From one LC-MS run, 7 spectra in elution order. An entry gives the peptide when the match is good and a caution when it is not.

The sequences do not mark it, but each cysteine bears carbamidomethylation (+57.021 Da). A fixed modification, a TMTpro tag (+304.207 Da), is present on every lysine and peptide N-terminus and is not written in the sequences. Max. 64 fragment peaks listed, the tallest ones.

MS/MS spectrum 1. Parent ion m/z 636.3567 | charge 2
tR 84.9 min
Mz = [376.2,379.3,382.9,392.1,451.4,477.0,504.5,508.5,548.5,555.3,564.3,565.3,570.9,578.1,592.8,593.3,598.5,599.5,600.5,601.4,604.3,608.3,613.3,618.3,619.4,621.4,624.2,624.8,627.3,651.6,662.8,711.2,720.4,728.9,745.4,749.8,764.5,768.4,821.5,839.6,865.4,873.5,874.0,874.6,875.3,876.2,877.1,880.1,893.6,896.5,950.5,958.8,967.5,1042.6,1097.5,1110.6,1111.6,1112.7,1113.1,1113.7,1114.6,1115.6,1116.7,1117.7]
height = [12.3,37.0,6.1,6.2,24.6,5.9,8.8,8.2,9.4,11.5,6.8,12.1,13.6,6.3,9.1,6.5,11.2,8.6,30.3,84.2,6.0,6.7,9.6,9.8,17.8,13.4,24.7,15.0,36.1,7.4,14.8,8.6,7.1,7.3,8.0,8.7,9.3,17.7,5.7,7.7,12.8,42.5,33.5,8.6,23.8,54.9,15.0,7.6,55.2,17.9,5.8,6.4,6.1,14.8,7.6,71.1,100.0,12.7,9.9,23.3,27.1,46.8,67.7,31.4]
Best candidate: AQFLEGFR
Estimated probability: 0.99
PTMs: only the fixed ones | Theoretical neutral mass: 1270.6995 Da | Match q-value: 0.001 | Protein match: E3 ubiquitin-protein ligase UBR1 (Ubr1, O70481) | Residues the ladder does not order: none
Assignments: y3 379.3 | y5 621.4 | y6 768.4 | y7 896.5 | b1 376.2 | b2 504.5 | b3 651.6 | b4 764.5 | b5 893.6 | b6 950.5 | b7 1097.5 | y5-NH3 604.3 | parent-H2O^2 627.3

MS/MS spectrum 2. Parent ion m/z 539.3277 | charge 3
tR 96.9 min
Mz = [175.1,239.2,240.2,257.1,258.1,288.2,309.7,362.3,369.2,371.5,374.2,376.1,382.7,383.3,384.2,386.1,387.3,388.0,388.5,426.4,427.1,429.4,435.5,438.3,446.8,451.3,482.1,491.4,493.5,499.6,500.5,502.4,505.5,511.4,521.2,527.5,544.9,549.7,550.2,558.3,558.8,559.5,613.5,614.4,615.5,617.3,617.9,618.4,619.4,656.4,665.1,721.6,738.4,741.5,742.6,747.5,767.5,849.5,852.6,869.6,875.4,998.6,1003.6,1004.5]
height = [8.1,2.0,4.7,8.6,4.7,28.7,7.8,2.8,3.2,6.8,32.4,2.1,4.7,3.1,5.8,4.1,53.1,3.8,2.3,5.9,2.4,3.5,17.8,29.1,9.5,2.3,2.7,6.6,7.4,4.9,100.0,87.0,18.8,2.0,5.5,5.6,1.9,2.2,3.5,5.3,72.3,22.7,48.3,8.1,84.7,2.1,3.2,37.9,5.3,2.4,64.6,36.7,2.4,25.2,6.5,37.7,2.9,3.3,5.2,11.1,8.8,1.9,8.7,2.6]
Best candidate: EALEQQILVLR
Estimated probability: 0.99
PTMs: only the fixed ones | Theoretical neutral mass: 1614.9629 Da | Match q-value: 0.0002 | Protein match: Rootletin (Crocc, Q8CJ40) | Residues the ladder does not order: E1-A2
Assignments: y1 175.1 | y2 288.2 | y3 387.3 | y5 613.5 | y6 741.5 | y6^2 371.5 | y7 869.6 | y7^2 435.5 | y8 998.6 | b2 505.5 | b3 618.4 | b4 747.5 | b4^2 374.2 | b5 875.4 | b5^2 438.3 | b6 1003.6 | b6^2 502.4 | b7^2 558.8 | b8^2 615.5 | b9^2 665.1 | b10^2 721.6 | y7-NH3 852.6 | y5 isotope 614.4 | b3 isotope 619.4 | y6 isotope 742.6 | b6 isotope 1004.5

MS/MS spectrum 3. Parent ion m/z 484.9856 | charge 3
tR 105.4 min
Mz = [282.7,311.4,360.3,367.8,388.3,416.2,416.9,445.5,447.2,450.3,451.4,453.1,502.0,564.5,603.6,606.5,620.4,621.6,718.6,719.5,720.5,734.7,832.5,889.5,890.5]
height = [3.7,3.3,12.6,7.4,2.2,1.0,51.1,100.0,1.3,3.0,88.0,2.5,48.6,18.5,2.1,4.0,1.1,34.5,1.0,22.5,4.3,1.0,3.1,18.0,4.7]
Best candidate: GPFLLGIK
Estimated probability: 0.90
Other candidates: PFLGIGLK [0.10]
The fragments do not clearly separate these candidates.
PTMs: only the fixed ones | Theoretical neutral mass: 1451.9361 Da | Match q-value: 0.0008 | Protein match: Cytoplasmic aconitate hydratase (Aco1, P28271) | Residues the ladder does not order: G1-F3
Assignments (best match): y1 451.4 | y2 564.5 | y2^2 282.7 | y3 621.6 | y3^2 311.4 | y4 734.7 | y4^2 367.8 | b3 606.5 | b4 719.5 | b4^2 360.3 | b5 832.5 | b5^2 416.9 | b6 889.5 | b6^2 445.5 | b7^2 502.0 | y3-H2O 603.6 | b4 isotope 720.5 | b6 isotope 890.5

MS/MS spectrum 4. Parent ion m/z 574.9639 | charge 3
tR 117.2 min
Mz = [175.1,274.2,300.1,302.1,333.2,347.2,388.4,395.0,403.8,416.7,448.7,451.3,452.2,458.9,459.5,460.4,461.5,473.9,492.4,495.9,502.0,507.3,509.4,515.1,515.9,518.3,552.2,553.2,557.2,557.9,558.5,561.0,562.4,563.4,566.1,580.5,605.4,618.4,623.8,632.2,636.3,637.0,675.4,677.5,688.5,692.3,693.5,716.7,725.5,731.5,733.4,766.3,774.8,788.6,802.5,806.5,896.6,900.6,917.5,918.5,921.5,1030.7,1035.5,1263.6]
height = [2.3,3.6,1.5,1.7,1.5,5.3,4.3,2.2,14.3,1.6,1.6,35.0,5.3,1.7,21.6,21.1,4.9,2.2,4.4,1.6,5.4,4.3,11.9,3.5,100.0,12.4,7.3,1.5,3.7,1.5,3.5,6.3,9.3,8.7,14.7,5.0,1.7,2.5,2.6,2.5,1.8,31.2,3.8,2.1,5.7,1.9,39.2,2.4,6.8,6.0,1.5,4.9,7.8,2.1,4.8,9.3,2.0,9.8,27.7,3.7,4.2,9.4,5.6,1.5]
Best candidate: DSWLDNIDWVR
Estimated probability: 0.99
PTMs: only the fixed ones | Theoretical neutral mass: 1721.8698 Da | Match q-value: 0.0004 | Protein match: CD2 antigen cytoplasmic tail-binding protein 2 (Cd2bp2, Q9CWK3) | Residues the ladder does not order: D1-S2, I7-D8, V10-R11
Assignments: y2 274.2 | y3 460.4 | y5 688.5 | y6 802.5 | y7 917.5 | y7^2 459.5 | y8 1030.7 | y8^2 515.9 | b2 507.3 | b3 693.5 | b4 806.5 | b4^2 403.8 | b5 921.5 | b6^2 518.3 | b9^2 725.5 | y7-NH3 900.6 | b3-H2O 675.4 | b4-H2O 788.6 | b6-H2O^2 509.4 | b7-H2O^2 566.1 | y7 isotope 918.5

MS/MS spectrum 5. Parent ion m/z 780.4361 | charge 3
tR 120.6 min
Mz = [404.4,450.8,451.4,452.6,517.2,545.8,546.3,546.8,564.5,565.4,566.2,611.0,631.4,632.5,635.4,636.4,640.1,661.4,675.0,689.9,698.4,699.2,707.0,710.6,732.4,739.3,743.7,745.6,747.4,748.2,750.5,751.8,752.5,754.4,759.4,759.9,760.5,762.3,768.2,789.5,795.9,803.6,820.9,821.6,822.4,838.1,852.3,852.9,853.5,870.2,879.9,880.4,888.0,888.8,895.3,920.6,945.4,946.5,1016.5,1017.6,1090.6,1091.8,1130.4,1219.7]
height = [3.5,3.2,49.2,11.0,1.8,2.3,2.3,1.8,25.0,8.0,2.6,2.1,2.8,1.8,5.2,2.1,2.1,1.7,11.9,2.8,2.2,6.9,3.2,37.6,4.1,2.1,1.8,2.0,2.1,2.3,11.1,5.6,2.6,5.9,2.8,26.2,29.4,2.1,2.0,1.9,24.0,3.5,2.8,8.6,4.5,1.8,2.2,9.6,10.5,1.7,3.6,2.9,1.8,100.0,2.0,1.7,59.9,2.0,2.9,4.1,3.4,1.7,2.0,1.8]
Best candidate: unassigned

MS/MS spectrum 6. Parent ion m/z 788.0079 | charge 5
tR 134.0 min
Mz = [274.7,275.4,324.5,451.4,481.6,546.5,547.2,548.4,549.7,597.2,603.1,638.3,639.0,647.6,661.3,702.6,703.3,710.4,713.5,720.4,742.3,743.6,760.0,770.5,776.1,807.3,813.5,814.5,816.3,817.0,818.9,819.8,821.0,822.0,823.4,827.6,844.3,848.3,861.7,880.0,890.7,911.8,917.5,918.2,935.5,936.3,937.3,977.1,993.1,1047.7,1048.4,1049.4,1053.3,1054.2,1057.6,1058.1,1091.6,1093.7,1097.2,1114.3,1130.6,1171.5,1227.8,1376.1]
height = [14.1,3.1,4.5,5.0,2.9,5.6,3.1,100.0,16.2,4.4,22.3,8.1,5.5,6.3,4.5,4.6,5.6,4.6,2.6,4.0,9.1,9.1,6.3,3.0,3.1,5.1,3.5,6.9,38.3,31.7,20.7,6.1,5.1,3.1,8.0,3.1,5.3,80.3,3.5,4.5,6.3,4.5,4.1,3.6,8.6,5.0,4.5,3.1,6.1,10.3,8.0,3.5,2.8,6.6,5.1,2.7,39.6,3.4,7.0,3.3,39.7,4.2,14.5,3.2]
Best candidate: GEAVDEGEIAENLPEQEILIQSVCETMVPK
Estimated probability: 0.90
PTMs: only the fixed ones | Theoretical neutral mass: 3935.0041 Da | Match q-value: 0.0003 | Protein match: Cytoplasmic dynein 1 heavy chain 1 (Dync1h1, Q9JHU4) | Residues the ladder does not order: G1-V4, D5-E8, E11-L13, P14-E17, Q21-M27
Assignments: y1 451.4 | y2 548.4 | y2^2 274.7 | y3 647.6 | y10^2 742.3 | b4 661.3 | b8 1091.6 | b9^2 603.1 | b10^2 638.3 | b13^2 816.3 | b17^2 1058.1 | b20^2 1227.8

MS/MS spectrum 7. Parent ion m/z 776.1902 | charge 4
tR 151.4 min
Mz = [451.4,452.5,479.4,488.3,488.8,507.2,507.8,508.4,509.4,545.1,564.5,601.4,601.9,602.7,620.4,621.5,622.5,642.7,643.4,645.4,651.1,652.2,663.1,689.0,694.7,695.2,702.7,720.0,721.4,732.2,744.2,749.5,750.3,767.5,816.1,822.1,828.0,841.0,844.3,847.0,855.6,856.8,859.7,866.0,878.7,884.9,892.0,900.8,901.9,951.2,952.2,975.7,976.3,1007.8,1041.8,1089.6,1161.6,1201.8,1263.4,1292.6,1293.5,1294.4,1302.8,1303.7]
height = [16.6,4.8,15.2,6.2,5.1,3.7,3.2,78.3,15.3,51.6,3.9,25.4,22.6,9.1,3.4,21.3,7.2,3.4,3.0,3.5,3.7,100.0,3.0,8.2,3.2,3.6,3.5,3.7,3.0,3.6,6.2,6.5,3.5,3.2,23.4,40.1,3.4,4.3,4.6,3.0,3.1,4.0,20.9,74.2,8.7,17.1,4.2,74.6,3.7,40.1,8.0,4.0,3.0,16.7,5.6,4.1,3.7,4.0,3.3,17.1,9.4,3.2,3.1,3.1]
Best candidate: VTNVGSLLLTPQENESLFSFLGK
Estimated probability: 0.90
PTMs: only the fixed ones | Theoretical neutral mass: 3100.7305 Da | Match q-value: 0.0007 | Protein match: Actin nucleation-promoting factor WASL (Wasl, Q91YD9) | Residues the ladder does not order: V1-L7, P11-F18, S19-F20
Assignments: y1 451.4 | y2 508.4 | y3 621.5 | y5 855.6 | y13^2 900.8 | y14^2 951.2 | y15^2 1007.8 | b7 975.7 | b8^2 545.1 | b9 1201.8 | b10 1302.8 | b10^2 652.2 | b3-H2O or b9^2 601.4 | y1 isotope 452.5 | y2 isotope 509.4 | y3 isotope 622.5 | b10 isotope 1303.7

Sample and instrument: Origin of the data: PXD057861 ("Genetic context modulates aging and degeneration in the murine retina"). In terms of species, the sample is from Mus musculus. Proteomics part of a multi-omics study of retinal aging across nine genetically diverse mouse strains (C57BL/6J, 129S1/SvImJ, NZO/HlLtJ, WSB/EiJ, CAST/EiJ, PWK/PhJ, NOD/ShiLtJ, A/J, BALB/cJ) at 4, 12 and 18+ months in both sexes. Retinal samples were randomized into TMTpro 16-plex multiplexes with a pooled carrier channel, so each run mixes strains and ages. Recorded for this sample: material: retina; mixed conditions: nine mouse strains at 4, 12 and 18 months, both sexes, plus pooled carrier channel. Digestion enzyme: trypsin. Acquired on Orbitrap Eclipse with CID. Fragments were measured at unit resolution, so match them within 0.5 m/z.